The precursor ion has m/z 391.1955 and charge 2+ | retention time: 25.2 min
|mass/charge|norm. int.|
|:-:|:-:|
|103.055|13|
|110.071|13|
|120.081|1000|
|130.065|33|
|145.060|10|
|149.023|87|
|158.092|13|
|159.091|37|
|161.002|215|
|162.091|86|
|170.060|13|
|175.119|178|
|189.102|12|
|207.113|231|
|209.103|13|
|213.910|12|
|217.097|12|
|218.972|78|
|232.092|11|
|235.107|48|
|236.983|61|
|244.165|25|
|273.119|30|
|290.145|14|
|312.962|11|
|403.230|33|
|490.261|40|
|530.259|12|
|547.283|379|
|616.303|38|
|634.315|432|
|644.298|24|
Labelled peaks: 120.081 -> imm F; 145.060 -> internal-SG; 158.092 -> y_1-NH3+; 175.119 -> y_1+; 207.113 -> a_2+; 217.097 -> b_2-H2O+; 232.092 -> internal-SGS; 235.107 -> b_2+; 273.119 -> y_2-NH3+; 290.145 -> y_2+; 403.230 -> y_3+; 490.261 -> y_4+; 530.259 -> y_5-NH3+; 547.283 -> y_5+; 616.303 -> y_6-H2O+; 634.315 -> y_6+
First choice: FSGSLDR (confident)
Elemental formula: C33H52N10O12
Calculated monoisotopic mass: 780.3766 Da
Intensity explained: 77%
Bonds covered: 6 of 6
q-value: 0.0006
Taxon: Homo sapiens
Neutral mass: 780.376 Da
Order not fixed by the main ion series: none

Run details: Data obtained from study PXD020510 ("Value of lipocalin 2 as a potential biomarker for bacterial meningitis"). Taxon: Homo sapiens. Sample details: material: cerebrospinal fluid. Proteolysis was carried out with trypsin. Run on Q Exactive HF.